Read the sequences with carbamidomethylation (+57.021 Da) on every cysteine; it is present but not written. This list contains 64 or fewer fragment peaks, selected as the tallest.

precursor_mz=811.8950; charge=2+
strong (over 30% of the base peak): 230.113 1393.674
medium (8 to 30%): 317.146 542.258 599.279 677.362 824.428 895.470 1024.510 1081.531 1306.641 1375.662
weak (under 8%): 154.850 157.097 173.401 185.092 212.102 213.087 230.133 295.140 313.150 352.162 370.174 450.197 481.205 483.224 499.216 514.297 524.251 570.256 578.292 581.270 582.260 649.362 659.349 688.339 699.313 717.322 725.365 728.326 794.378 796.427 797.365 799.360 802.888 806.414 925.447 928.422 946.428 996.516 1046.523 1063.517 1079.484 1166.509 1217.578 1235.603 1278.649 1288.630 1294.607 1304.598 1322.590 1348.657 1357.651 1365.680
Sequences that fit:
1) VKGGTAYFAEGPGASPN [0.99]
Modified residues: none
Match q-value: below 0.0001
Peptide ends: one end was not made by the enzyme
Order taken from the database: V1-A6, P12-G13, P16-N17
Interpreted peaks: 230.113 [y2+]; 317.146 [y3+]; 542.258 [y6+]; 599.279 [y7+]; 728.326 [y8+]; 799.360 [y9+]; 946.428 [y10+]; 514.297 [b6+]; 677.362 [b7+]; 824.428 [b8+]; 895.470 [b9+]; 1024.510 [b10+]; 1081.531 [b11+]; 1235.603 [b13+]; 1306.641 [b14+]; 1393.674 [b15+]; 212.102 [y2-H2O+]; 213.087 [y2-NH3+]; 370.174 [y4-H2O+]; 524.251 [y6-H2O+]; 581.270 [y7-H2O+]; 928.422 [y10-H2O+]; 659.349 [b7-H2O+]; 806.414 [b8-H2O+]; 1063.517 [b11-H2O+]; 1288.630 [b14-H2O+]; 1375.662 [b15-H2O+]; 688.339 [b15-H2O++]; 649.362 [a7+]; 996.516 [a10+]; 1278.649 [a14+]; 1365.680 [a15+]; 802.888 [precursor-H2O++]; 157.097 [int(SP-CO)]; 185.092 [int(SP)]; 313.150 [int(PGAS)]; 483.224 [int(TAYF)]

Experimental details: Sample from Ferrimicrobium acidiphilum DSM 19497. The sample: run type: fraction series; strain: DSM 19497; material: cells; fraction: basic reverse phase fraction 07. Proteolytic enzyme: trypsin. Note that the data were acquired on Orbitrap Fusion with HCD fragmentation.